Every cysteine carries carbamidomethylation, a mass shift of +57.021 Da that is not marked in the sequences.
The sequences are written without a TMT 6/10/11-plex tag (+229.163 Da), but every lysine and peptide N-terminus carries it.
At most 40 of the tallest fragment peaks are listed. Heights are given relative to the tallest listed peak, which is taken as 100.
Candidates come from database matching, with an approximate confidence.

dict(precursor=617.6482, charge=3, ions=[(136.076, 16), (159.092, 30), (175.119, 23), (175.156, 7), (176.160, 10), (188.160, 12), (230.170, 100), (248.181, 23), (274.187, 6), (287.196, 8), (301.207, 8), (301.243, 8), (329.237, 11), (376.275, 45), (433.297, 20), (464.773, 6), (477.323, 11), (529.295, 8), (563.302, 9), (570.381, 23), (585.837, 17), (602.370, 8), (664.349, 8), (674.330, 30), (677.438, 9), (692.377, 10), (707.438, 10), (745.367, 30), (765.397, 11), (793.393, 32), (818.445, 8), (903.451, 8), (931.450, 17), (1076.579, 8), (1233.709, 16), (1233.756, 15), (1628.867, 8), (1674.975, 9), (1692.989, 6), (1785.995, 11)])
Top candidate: ASNGDAWVEGSDGK
P(correct): 99%
PTMs: only the fixed ones | Molecular formula: C73[13C]8H125N19[15N]2O28 | Calculated mass: 1849.9212 Da | Mass error: +0.8 ppm | Matched intensity: 45% | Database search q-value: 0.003 | Precursor neutral mass: 1849.923 Da | Stretches of unproven order: S2-D5, V8-E9, G10-D12
Assigned peaks: 230.170 -> whole tag; 376.275 -> y1; 159.092 -> imm(W); 674.330 -> b5; 745.367 -> b6; 433.297 -> y2; 931.450 -> b7; 692.377 -> y5; 903.451 -> a7; 301.207 -> b1

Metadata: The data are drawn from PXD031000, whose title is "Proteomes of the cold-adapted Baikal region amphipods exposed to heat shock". Conditions of this sample: organism: Eulimnogammarus verrucosus; material: whole body; mixed conditions: heat shock (24.6 °C, 24 h), control 6 °C before and after exposition, pooled reference. Protease: trypsin. The spectra were recorded on Q Exactive. The peak lists were processed by MaxQuant, which moves fragments of known charge to their 1+ m/z.